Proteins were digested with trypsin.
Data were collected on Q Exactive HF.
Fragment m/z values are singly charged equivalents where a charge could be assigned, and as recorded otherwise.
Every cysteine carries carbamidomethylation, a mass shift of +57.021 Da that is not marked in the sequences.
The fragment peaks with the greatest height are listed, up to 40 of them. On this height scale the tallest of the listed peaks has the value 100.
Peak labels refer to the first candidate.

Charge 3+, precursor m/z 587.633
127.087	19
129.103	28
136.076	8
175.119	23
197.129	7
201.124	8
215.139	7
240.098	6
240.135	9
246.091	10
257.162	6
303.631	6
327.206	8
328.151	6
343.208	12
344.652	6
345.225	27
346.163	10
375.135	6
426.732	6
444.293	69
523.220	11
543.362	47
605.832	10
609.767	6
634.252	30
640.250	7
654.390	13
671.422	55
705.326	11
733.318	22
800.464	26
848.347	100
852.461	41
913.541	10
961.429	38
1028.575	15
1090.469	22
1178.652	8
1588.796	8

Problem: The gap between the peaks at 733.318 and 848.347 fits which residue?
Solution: Difference 115.029, in line with aspartate (D) (residue mass 115.027).

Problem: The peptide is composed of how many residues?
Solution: It contains 15 residues.

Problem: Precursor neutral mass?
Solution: Applying (m/z − 1.00728) × 3 yields 1759.877 Da.

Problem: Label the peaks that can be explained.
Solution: 175.119 = y1 +R; 345.225 = y3 +AV; 444.293 = y4 +V; 543.362 = y5 +V; 671.422 = y6 +Q; 800.464 = y7 +E; 913.541 = y8 +L; 1028.575 = y9 +D; 346.163 = b3 +AHH; 634.252 = b5 +CQ; 733.318 = b6 +V; 848.347 = b7 +D; 961.429 = b8 +L; 1090.469 = b9 +E; 609.767 = b10^2 +Q; 257.162 = y2-NH3; 654.390 = y6-NH3; 328.151 = b3-H2O; 705.326 = a6

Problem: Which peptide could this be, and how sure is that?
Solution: AHHCQVDLEQVVAVR - confident, 99%

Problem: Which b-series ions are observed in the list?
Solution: b3, b5, b6, b7, b8, b9 and b10.

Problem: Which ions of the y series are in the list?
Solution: y1, y3, y4, y5, y6, y7, y8 and y9.

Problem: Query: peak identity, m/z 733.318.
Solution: At m/z 733.318: b6, corresponding to the first 6 residues (AHHCQV), charge 1+.

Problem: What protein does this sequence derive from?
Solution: CTP synthase (BJF96_g10415, A0A2J8DRB2), residues 229 to 243.